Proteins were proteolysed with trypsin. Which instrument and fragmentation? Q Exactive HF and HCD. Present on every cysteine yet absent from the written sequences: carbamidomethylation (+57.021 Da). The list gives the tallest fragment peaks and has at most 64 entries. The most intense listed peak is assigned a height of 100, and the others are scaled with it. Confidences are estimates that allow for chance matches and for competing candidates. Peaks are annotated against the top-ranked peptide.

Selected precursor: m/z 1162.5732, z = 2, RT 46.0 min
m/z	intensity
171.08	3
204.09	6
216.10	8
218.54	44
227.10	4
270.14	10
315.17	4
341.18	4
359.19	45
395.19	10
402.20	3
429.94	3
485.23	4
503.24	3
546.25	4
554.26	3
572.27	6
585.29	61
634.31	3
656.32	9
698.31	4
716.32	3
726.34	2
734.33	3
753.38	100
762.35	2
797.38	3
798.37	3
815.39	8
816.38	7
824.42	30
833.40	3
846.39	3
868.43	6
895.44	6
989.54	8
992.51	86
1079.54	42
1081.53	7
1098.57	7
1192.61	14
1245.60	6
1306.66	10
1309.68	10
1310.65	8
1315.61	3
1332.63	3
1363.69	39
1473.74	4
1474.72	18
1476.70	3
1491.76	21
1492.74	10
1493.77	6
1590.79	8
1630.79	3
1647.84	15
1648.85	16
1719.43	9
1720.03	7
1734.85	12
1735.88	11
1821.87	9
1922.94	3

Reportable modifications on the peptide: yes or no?
The answer is no.

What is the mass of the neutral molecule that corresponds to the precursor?
Subtract 1.00728 from the m/z and multiply the result by 2: 2323.132 Da.

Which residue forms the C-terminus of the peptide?
Lysine [K].

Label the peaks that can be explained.
753.38 -> y7, 992.51 -> y10, 585.29 -> y5, 359.19 -> y3, 1079.54 -> y11, 1363.69 -> y14, 824.42 -> y8, 1491.76 -> y15, 1474.72 -> y15-NH3, 1648.85 -> y17 13C, 1647.84 -> y17, 1192.61 -> y12, 1734.85 -> y18, 395.19 -> internal PAPE, 270.14 -> b3-H2O, 1306.66 -> y13, 1821.87 -> y19, 656.32 -> y6, 216.10 -> internal NT, 1590.79 -> y16, 815.39 -> b9-H2O, 816.38 -> b9-NH3, 895.44 -> y9, 1245.60 -> b13, 572.27 -> b6-H2O, 341.18 -> y3-H2O, 227.10 -> internal PE, 485.23 -> b5-H2O, 315.17 -> internal TVN, 1473.74 -> y15-H2O, 1922.94 -> y20, 503.24 -> b5, 716.32 -> b8-H2O, 833.40 -> b9, 402.20 -> b4, 1315.61 -> b14-NH3, 171.08 -> b2-H2O, 734.33 -> b8, 1332.63 -> b14, 1630.79 -> y17-NH3

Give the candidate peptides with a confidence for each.
  STVNTSSGVQGNLSPAAPAPEPDK | 99%

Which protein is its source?
Small ribosomal subunit protein uS10m (mRpS10, Q9VFB2), residues 28 to 51 (other genes whose proteins hold it: 1).

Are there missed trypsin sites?
The peptide contains none.

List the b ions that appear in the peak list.
b4, b5, b8, b9, b13 and b14.